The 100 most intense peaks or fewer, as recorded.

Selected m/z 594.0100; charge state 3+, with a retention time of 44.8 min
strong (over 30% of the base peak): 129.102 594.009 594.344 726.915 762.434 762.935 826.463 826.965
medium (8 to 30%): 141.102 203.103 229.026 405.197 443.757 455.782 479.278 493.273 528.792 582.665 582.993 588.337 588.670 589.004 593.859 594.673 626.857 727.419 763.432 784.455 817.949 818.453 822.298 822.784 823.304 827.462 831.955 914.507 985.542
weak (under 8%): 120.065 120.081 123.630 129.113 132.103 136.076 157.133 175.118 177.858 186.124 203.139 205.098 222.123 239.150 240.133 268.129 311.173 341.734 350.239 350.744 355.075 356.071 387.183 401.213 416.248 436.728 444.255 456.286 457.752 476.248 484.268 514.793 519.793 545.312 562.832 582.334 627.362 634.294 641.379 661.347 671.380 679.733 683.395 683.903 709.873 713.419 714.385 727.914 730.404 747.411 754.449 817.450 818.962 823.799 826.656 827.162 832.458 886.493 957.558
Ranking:
1) KQASLQVDRLPQQIR (99%)
Calculated mass: 1779.0115 Da
Explained intensity: 62%
Bonds covered: 10 of 14
Protein: Contactin-associated protein-like 2 (CNTNAP2, Q9UHC6)
Protein positions: 892-906
Organism: Homo sapiens
Neutral mass: 1779.008 Da
Stretches of unproven order: V7-D8, P11-I14
Interpreted peaks: 120.081 b2-18^2 | 129.113 imm. R | 175.118 y1 | 239.150 b2-18 | 240.133 b2-17 | 311.173 b3-17 | 455.782 y7^2 | 456.286 y7^2 13C | 562.832 y9^2 | 588.337 precursor-17^3 | 588.670 precursor-17^3 13C | 589.004 precursor-17^3 13C2 | 594.009 precursor^3 | 594.344 precursor^3 13C | 626.857 y10^2 | 627.362 y10^2 13C | 641.379 y5 | 683.395 y11^2 | 683.903 y11^2 13C | 726.915 y12^2 | 727.419 y12^2 13C | 754.449 y6 | 762.434 y13^2 | 762.935 y13^2 13C | 763.432 y13^2 13C2 | 817.450 y14-18^2 | 817.949 y14-17^2 | 818.453 y14-17^2 13C | 818.962 y14-17^2 13C2 | 826.463 y14^2 | 826.965 y14^2 13C | 827.462 y14^2 13C2

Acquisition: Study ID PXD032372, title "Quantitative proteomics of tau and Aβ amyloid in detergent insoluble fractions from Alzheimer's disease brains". The sample comes from Homo sapiens. Conditions of this sample: material: frontal cortex; clinical group: Alzheimer's disease. Digestion was done with Lys-N. Measured on Orbitrap Eclipse (HCD).